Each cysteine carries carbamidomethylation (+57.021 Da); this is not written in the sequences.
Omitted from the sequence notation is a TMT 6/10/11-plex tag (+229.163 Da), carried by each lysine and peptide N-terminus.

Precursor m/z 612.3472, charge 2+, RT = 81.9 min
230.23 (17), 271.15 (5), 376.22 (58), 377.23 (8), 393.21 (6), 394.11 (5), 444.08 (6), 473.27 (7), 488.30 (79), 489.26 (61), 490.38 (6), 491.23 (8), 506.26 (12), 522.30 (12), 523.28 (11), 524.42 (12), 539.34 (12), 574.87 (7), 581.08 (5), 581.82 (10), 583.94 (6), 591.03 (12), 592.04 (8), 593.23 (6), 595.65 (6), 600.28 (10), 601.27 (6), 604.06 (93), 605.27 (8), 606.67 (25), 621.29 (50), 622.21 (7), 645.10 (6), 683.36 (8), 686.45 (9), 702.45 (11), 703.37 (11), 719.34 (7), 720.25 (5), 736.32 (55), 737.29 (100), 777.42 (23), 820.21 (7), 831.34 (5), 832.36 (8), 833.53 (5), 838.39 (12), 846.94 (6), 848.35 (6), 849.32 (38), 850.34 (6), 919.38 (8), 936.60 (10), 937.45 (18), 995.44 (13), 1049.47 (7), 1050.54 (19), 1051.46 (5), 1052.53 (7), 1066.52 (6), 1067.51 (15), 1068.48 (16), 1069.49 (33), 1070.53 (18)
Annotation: [(488.30, "y(4)"), (736.32, "b(4)"), (621.29, "b(3)"), (522.30, "b(2)"), (702.45, "y(6)"), (936.60, "b(6)"), (622.21, "b(3) iso1"), (1049.47, "b(7)"), (393.21, "b(1)"), (271.15, "y(2)-NH3"), (831.34, "y(7)")]
Suggested sequence: YEVDTVLR
Confidence: 0.98
Chemical formula: C52[13C]4H91N12[15N]O17
Theoretical neutral mass: 1222.6760 Da
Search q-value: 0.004
From protein: Brevican core protein (BCAN, Q96GW7)
Species: Homo sapiens
Measured neutral mass: 1222.680 Da
Residues whose order the peaks leave open: T5-V6

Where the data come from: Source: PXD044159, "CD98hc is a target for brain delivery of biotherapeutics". Sample origin: Homo sapiens. enzyme=trypsin. Fragmentation by CID; spectra measured on Orbitrap Fusion. Fragment masses are of low resolution, good to about 0.5 m/z.